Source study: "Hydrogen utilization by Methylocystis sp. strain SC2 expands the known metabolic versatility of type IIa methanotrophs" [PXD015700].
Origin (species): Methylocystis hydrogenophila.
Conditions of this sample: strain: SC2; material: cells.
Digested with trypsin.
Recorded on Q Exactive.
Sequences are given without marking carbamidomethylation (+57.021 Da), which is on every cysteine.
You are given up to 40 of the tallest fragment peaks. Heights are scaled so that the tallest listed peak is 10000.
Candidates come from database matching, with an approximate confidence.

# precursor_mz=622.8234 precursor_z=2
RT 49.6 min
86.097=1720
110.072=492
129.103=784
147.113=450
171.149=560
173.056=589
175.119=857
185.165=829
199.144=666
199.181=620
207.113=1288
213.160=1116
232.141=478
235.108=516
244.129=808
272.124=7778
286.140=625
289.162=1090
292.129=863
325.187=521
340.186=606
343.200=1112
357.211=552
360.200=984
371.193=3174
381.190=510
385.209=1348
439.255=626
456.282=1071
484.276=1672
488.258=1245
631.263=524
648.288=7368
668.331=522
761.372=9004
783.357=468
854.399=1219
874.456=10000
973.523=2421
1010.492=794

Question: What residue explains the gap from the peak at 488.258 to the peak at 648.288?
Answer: The gap amounts to 160.030; the matching residue is cysteine (C) with carbamidomethylation at residue mass 160.031.

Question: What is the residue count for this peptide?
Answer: The peptide is 12 residues long.

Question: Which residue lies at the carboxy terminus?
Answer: Arginine, i.e. R.

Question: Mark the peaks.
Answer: 874.46 -> y8 | 761.37 -> y7 | 272.12 -> b3 | 648.29 -> y6 | 371.19 -> b4 | 973.52 -> y9 | 86.10 -> imm L/I | 484.28 -> b5 | 488.26 -> y5 | 213.16 -> internal VL | 343.20 -> a4 | 289.16 -> y3 | 456.28 -> a5 | 360.20 -> y4 | 175.12 -> y1 | 185.17 -> internal VL-28 | 244.13 -> a3 | 199.14 -> internal VV | 173.06 -> b2 | 171.15 -> internal VV-28 | 631.26 -> y6-17 | 381.19 -> y7(2+) | 232.14 -> y2

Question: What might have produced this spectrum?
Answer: GDVVLICQAGGR
Match confidence: firm
Alternative assignments: n/a

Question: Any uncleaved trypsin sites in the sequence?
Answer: Count: 0.

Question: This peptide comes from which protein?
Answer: Rhodanese-like domain-containing protein (F7D13_09710, A0ABX6EK86, Methylocystis rosea), residues 68 to 79 (not unique: other genes encoding it, 1).